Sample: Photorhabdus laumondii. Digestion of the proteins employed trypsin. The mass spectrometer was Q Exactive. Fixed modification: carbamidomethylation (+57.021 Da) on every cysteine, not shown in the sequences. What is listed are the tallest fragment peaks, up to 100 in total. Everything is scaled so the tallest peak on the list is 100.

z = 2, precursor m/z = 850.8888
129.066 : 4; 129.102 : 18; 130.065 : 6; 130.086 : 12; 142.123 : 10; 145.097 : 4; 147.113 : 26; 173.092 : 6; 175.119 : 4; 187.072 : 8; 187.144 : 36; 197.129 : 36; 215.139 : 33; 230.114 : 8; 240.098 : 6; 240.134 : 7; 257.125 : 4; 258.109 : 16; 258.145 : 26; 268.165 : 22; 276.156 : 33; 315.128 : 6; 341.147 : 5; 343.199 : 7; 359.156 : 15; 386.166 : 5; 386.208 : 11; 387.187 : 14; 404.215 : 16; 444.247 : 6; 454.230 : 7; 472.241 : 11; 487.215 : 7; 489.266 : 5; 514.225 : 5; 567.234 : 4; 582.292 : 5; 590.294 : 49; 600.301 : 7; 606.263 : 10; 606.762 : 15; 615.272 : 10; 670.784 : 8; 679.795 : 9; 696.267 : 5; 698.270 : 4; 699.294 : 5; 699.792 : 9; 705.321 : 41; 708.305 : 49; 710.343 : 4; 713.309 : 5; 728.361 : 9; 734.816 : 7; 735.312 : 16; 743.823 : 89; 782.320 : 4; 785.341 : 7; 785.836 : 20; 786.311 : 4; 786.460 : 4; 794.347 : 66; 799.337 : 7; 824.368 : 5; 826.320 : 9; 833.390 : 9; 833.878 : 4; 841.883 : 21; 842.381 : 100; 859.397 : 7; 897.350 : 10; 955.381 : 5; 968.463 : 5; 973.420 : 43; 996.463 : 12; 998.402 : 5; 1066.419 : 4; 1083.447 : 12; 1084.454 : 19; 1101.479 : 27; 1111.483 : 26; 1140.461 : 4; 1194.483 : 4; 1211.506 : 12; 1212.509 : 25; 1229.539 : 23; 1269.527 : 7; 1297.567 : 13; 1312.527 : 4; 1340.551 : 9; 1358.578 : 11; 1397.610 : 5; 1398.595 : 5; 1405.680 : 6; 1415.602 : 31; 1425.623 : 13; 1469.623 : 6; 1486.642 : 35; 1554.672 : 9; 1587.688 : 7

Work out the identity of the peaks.
y1 +K (147.113), y2 +E (276.156), y3 +Q (404.215), y4 +W (590.294), y5 +D (705.321), y6 +H (842.381), y7 +M (973.420), y7++ (487.215), y8 +Q (1101.479), y9 +Q (1229.539), y9++ (615.272), y10 +E (1358.578), y10++ (679.795), y11 +G (1415.602), y11++ (708.305), y12 +A (1486.642), y12++ (743.823), y13 +T (1587.688), y13++ (794.347), b2 +IT (215.139), b4 +AG (343.199), b5 +E (472.241), b6 +Q (600.301), b7 +Q (728.361), b8 +M (859.397), b9 +H (996.463), b10 +D (1111.483), b11 +W (1297.567), b12 +Q (1425.623), b12++ (713.309), b13 +E (1554.672), y1-H2O (129.102), y1-NH3 (130.086), y2-H2O (258.145), y3-H2O (386.208), y3-NH3 (387.187), y6-H2O (824.368), y8-NH3 (1084.454), y9-NH3 (1212.509), y9-H2O++ (606.263), y9-NH3++ (606.762), y10-H2O++ (670.784), y11-H2O++ (699.294), y11-NH3++ (699.792), y12-NH3 (1469.623), y12-H2O++ (734.816), y12-NH3++ (735.312), y13-H2O++ (785.341), y13-NH3++ (785.836), b2-H2O (197.129), b3-H2O (268.165), b5-H2O (454.230), b6-H2O (582.292), b7-H2O (710.343), a2 (187.144), a5 (444.247), a9 (968.463), a12 (1397.610), parent-H2O++ (841.883), AG internal (129.066), TA-CO internal (145.097), TA internal (173.092), GE internal (187.072), TAG internal (230.114), EQ-H2O internal (240.098), QQ internal (257.125), EQ internal (258.109), GEQ internal (315.128), TAGE internal (359.156), EQQ internal (386.166), HDWQ internal (567.234), a12 13C (1398.595)

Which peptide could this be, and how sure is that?
  ITAGEQQMHDWQEK	0.99

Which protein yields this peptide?
Phage shock protein PspA (pspA, A0A6L9JJ90), residues 61 to 74.

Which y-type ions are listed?
y1, y2, y3, y4, y5, y6, y7, y8, y9, y10, y11, y12 and y13.

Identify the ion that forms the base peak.
The ion y6 gives the peak at m/z 842.381; it corresponds to the last 6 residues (HDWQEK), charge 1+.

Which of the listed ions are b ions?
b2, b4, b5, b6, b7, b8, b9, b10, b11, b12 and b13.